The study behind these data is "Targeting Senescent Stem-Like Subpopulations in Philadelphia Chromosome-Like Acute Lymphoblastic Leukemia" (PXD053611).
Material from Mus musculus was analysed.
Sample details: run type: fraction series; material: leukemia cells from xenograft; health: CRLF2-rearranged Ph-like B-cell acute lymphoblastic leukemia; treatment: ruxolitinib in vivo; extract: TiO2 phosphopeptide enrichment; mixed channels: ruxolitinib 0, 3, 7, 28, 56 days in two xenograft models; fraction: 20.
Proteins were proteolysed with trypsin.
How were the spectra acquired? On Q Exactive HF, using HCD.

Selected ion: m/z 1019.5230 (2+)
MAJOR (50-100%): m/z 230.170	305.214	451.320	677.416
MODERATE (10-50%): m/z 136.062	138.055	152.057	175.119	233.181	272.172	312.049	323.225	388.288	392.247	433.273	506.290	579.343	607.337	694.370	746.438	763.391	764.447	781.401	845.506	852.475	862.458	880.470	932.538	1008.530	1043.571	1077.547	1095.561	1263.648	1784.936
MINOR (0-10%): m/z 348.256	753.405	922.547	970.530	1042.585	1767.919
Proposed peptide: (tmtpro)-SNTSSVQSVS(ph)PEK(tmtpro) (99%)
Modified residues: a TMTpro tag on the N-terminus, phosphorylation on S10 and a TMTpro tag on K13 | Calculated monoisotopic mass: 2037.0277 Da | Precursor error: +1.9 ppm | Matched intensity: 65% | Bonds covered: 10 of 12 | Protein: Retroelement silencing factor 1 (Resf1, Q5DTW7) | Residues whose order the peaks leave open: V9-S10, P11-E12
Peak labels: 305.214 [cleaved tag] | 392.247 [b1] | 451.320 [y1] | 506.290 [b2] | 579.343 [a3] | 607.337 [b3] | 677.416 [y3] | 694.370 [b4] | 746.438 [y4-H3PO4] | 753.405 [a5] | 763.391 [b5-H2O] | 781.401 [b5] | 845.506 [y5-H3PO4] | 852.475 [a6] | 862.458 [b6-H2O] | 880.470 [b6] | 932.538 [y6-H3PO4] | 970.530 [precursor-H3PO4^2+] | 1008.530 [b7] | 1077.547 [b8-H2O] | 1095.561 [b8] | 1263.648 [b10-H3PO4]